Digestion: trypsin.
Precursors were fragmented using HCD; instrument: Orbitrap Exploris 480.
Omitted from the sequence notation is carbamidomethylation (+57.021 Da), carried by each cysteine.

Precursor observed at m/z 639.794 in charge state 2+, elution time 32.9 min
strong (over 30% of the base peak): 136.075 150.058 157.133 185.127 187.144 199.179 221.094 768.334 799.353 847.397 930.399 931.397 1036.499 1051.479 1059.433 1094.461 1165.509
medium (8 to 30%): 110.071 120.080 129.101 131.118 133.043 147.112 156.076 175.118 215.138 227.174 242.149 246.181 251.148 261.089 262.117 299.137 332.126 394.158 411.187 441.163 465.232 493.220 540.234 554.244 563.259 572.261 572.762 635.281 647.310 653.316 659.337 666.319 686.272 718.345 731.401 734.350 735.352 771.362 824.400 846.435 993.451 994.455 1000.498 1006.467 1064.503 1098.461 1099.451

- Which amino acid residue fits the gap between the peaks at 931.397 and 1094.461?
  The two peaks differ by 163.064; this matches tyrosine (Y), residue mass 163.063.

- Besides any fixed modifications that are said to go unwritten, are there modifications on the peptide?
  No, none to report.

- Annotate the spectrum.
  147.11,y1
554.24,y4
653.32,y5
768.33,y6
931.40,y7
1094.46,y8
1165.51,y9
185.13,b2
129.10,y1-H2O
157.13,a2
136.08,imm Y

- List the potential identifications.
  IAYYDVDYEK [very strong, 99%]

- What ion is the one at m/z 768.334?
  It is y6 at m/z 768.334: the last 6 residues (DVDYEK), charge 1+.

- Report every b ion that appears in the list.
  b2.

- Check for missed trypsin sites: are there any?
  Zero.